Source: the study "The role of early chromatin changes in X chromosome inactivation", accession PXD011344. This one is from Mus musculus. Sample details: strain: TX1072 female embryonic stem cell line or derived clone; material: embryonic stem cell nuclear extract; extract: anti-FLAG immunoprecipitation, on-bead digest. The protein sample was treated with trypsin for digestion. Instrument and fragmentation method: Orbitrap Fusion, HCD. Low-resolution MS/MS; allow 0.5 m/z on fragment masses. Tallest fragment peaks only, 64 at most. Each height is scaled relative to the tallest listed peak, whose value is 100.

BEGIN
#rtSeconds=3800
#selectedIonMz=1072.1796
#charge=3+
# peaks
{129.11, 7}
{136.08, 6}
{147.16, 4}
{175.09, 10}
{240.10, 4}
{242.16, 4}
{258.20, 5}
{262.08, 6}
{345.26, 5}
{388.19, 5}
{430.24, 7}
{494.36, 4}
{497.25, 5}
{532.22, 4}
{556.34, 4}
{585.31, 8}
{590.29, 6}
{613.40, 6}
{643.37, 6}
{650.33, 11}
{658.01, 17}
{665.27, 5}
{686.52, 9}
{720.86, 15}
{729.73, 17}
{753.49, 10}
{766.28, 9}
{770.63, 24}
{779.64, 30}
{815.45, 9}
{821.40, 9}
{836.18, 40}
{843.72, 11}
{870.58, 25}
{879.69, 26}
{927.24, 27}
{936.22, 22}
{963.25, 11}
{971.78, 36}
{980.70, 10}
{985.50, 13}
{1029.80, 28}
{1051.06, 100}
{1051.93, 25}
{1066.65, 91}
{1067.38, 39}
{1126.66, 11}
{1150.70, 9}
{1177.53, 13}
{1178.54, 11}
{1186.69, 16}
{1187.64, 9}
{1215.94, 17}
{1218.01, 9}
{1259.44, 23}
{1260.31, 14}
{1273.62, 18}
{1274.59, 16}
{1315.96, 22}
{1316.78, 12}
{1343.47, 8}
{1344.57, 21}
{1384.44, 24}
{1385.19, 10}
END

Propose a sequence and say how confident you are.
SGSFRDPTDDVHGSVLSLASSASSTYSSQIR, high

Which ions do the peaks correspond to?
136.08 = immonium Y, 175.09 = y1, 590.29 = y5, 650.33 = b6, 658.01 = b12++, 686.52 = b13++, 753.49 = y6, 770.63 = b15-H2O++, 779.64 = b15++, 836.18 = b16++, 879.69 = b17++, 927.24 = b18-H2O++, 936.22 = b18++, 963.25 = b9 or b19-NH3++, 971.78 = b19++, 1126.66 = y22++, 1177.53 = b11, 1178.54 = b11 iso1, 1186.69 = y11, 1187.64 = y11 iso1, 1273.62 = y12, 1274.59 = y12 iso1, 1344.57 = y13

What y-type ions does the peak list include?
y1, y5, y6, y11, y12, y13 and y22.

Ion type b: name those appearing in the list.
b6, b11, b12, b13, b15, b16, b17, b18 and b19.

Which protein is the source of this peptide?
Neuron navigator 1 (Nav1, A0A087WSM9), residues 59 to 89.